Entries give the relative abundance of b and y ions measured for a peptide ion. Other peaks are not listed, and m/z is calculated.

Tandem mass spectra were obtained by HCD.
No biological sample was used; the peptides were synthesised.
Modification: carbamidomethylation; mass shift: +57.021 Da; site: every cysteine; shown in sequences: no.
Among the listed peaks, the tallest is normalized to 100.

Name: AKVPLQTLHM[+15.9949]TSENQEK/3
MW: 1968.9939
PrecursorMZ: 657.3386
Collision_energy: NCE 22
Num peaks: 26
147.113 1 y1
200.139 23 b2
276.155 1 y2
299.208 22 b3
396.261 1 b4
491.711 1 y8²⁺
494.801 2 b9²⁺
518.257 1 y4
560.240 1 y9²⁺
568.318 1 b10²⁺
618.842 1 b11²⁺
637.403 1 b6
647.299 1 y5
662.358 1 b12²⁺
667.306 1 y11²⁺
726.879 1 b13²⁺
731.336 1 y12²⁺
734.332 1 y6
787.878 1 y13²⁺
835.379 1 y7
836.404 100 y14²⁺
851.535 1 b8
885.938 31 y15²⁺
912.451 1 b16²⁺
982.415 1 y8
1119.474 1 y9

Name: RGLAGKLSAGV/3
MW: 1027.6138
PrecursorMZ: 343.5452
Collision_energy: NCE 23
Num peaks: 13
118.086 100 y1
175.108 62 y2
214.130 8 b2
327.214 45 b3
348.729 7 b7²⁺
392.245 14 b8²⁺
398.251 36 b4
427.764 24 b9²⁺
455.272 26 b5
456.275 63 b10²⁺
574.356 8 y6
583.367 21 b6
631.377 21 y7

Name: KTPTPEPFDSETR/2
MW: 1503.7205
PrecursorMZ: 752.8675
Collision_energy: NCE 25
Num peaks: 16
175.119 6 y1
230.150 22 b2
276.167 17 y2
426.198 6 y7²⁺
428.250 9 b4
492.241 18 y4
539.246 54 y9²⁺
589.770 11 y10²⁺
638.296 100 y11²⁺
688.820 52 y12²⁺
851.389 28 y7
1013.494 5 b9
1077.485 48 y9
1178.532 6 y10
1275.585 37 y11
1376.633 4 y12

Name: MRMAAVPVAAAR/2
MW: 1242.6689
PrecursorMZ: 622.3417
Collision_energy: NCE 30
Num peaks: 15
175.119 79 y1
246.156 12 y2
288.149 43 b2
379.196 30 b7²⁺
464.249 16 b9²⁺
584.352 94 y6
660.332 45 b6
683.420 27 y7
754.457 16 y8
825.494 46 y9
856.453 10 b8
927.490 36 b9
956.535 100 y10
998.527 29 b10
1069.565 51 b11

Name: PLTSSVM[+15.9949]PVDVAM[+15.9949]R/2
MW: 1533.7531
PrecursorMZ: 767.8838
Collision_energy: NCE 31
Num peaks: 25
175.119 6 y1
211.144 54 b2
312.192 34 b3
322.154 1 y2
393.191 9 y3
399.224 10 b4
402.208 1 y7²⁺
475.725 5 y8²⁺
486.256 10 b5
492.260 21 y4
525.260 1 y9²⁺
585.324 8 b6
607.287 10 y5
662.815 2 y12²⁺
706.355 5 y6
719.357 1 y13²⁺
732.360 11 b7
803.408 100 y7
928.481 2 b9
950.443 40 y8
1043.508 3 b10
1049.512 13 y9
1136.544 14 y10
1223.576 13 y11
1324.624 20 y12

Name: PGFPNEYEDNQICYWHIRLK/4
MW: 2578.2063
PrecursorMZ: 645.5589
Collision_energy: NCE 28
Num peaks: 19
147.113 15 y1
155.081 15 b2
302.150 33 b3
399.203 11 b4
416.298 9 y3
513.246 36 b5
529.382 11 y4
549.280 12 y12³⁺
588.311 45 y8²⁺
642.288 100 b6
644.853 48 y9²⁺
666.441 10 y5
708.882 13 y10²⁺
765.904 38 y11²⁺
805.352 10 b7
823.417 65 y12²⁺
852.520 10 y6
887.938 70 y13²⁺
969.470 12 y14²⁺

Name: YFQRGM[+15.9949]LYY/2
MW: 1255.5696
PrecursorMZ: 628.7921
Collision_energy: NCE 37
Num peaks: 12
182.081 80 y1
311.139 13 b2
345.145 35 y2
400.181 20 b6²⁺
439.198 3 b3
595.299 27 b4
652.320 24 b5
799.356 100 b6
912.440 54 b7
946.445 10 y7
1075.503 8 b8
1093.514 4 y8

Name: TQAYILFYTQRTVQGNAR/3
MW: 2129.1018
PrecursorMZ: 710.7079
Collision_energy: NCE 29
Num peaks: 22
175.119 3 y1
230.114 40 b2
246.156 1 y2
301.151 24 b3
417.220 1 y4
451.252 1 y8²⁺
464.214 5 b4
515.281 1 y9²⁺
545.279 2 y5
565.805 5 y10²⁺
577.298 3 b5
644.347 1 y6
647.337 12 y11²⁺
693.364 2 b11²⁺
720.871 31 y12²⁺
745.395 2 y7
777.413 55 y13²⁺
833.955 41 y14²⁺
915.487 51 y15²⁺
951.005 100 y16²⁺
978.502 1 b17²⁺
1015.034 1 y17²⁺

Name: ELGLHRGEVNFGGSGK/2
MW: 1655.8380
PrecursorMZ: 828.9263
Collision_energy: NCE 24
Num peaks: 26
147.113 17 y1
204.134 14 y2
291.166 21 y3
348.188 23 y4
405.209 40 y5
552.278 22 y6
622.810 21 y12²⁺
655.336 12 b12²⁺
666.321 30 y7
679.352 11 y13²⁺
683.847 16 b13²⁺
707.863 52 y14²⁺
727.363 33 b14²⁺
755.873 62 b15²⁺
764.405 100 y15²⁺
765.389 64 y8
892.464 28 b8
951.453 17 y10
991.532 20 b9
1105.575 33 b10
1107.554 15 y11
1244.613 16 y12
1252.643 36 b11
1309.665 22 b12
1366.686 20 b13
1453.718 13 b14